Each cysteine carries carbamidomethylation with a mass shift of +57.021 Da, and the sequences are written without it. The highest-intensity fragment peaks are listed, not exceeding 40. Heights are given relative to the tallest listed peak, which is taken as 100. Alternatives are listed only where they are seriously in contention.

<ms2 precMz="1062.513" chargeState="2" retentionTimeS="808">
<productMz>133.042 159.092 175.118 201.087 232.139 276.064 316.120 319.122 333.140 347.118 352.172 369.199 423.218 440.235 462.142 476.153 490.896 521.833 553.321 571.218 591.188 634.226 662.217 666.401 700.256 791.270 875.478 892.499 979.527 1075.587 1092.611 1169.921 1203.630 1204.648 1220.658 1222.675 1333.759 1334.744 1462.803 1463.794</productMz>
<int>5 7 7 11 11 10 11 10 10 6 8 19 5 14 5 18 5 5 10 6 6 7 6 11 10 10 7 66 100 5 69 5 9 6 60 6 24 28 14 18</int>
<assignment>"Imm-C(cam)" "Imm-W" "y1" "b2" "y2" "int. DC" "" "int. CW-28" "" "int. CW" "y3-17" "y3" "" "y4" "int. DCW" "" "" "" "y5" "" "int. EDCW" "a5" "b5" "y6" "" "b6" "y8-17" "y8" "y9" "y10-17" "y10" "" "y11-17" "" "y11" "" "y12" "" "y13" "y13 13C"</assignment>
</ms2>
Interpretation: AEDCWELQISPELLAHGR
Confidence: confident, 99%
Modified residues: only the fixed ones
Formula: C92H142N26O30S
Bond coverage: 13 of 17
Observed mass: 2123.011 Da

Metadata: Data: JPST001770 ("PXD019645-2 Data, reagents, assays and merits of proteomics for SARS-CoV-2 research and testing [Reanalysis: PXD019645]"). The digest was prepared with trypsin. Spectra were acquired on Orbitrap Fusion Lumos.